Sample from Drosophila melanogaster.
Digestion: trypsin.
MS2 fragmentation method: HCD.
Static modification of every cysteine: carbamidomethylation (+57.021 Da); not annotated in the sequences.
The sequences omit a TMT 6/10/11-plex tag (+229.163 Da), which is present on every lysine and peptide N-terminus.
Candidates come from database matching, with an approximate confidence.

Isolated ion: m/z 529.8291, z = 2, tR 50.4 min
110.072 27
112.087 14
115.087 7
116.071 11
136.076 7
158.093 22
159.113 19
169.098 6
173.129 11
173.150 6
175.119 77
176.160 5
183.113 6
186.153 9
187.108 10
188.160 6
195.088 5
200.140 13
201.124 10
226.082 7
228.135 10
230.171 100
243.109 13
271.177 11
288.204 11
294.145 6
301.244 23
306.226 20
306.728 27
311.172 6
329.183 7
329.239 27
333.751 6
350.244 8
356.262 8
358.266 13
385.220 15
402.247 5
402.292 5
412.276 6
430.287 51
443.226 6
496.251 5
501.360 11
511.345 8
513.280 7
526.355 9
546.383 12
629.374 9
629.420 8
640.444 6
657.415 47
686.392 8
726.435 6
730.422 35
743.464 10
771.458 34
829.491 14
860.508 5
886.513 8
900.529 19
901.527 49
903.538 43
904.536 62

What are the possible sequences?
VTVQNIR
Confidence: strong
Lower-ranked matches: none close

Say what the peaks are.
175.119 y1 +R
288.204 y2 +I
402.247 y3 +N
629.374 y5 +VQ
730.422 y6 +T
329.239 b1 +V
430.287 b2 +T
657.415 b4 +VQ
771.458 b5 +N
158.093 y1-NH3
271.177 y2-NH3
385.220 y3-NH3
513.280 y4-NH3
412.276 b2-H2O
511.345 b3-H2O
301.244 a1
402.292 a2
501.360 a3
629.420 a4
743.464 a5
311.172 internal TVQ-H2O
329.183 internal TVQ
443.226 internal TVQN
112.087 imm(R-NH3)
230.171 intact tag